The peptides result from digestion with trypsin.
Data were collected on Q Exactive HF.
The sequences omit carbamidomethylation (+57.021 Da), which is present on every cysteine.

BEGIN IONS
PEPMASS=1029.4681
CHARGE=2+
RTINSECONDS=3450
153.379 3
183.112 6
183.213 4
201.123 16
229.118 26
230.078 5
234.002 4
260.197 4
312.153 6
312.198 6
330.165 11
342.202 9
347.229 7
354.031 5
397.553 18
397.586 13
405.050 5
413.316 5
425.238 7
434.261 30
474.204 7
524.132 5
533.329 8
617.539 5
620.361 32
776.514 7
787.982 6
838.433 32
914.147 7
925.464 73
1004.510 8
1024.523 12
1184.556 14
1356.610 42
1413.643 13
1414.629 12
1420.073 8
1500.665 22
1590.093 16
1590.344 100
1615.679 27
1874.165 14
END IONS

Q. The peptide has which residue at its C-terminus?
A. The residue is lysine (K).

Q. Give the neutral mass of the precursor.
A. 2056.922 Da, where the mass equals 2 times (m/z − 1.00728).

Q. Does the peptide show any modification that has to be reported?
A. No, none.

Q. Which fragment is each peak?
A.
  260.197 y2+ +IK
  347.229 y3+ +S
  434.261 y4+ +S
  533.329 y5+ +V
  620.361 y6+ +S
  838.433 y8+ +SM
  925.464 y9+ +S
  1184.556 y11+ +CV
  1356.610 y13+ +GD
  1413.643 y14+ +G
  1500.665 y15+ +S
  1615.679 y16+ +D
  229.118 b2+ +LD
  342.202 b3+ +L
  425.238 b4-H2O+
  201.123 a2+
  230.078 int. GGD
  312.153 int. DLT-H2O
  330.165 int. DLT

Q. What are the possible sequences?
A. {"LDLTDSGGDCVSSMSVSSIK": 0.99}

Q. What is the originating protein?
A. Coronin (A0A3Q0KCF9), residues 515 to 534.

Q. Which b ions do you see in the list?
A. b2 and b3.

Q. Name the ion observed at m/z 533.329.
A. m/z 533.329 = y5+; the last 5 residues (VSSIK), charge 1+.

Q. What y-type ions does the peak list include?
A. y2, y3, y4, y5, y6, y8, y9, y11, y13, y14, y15 and y16.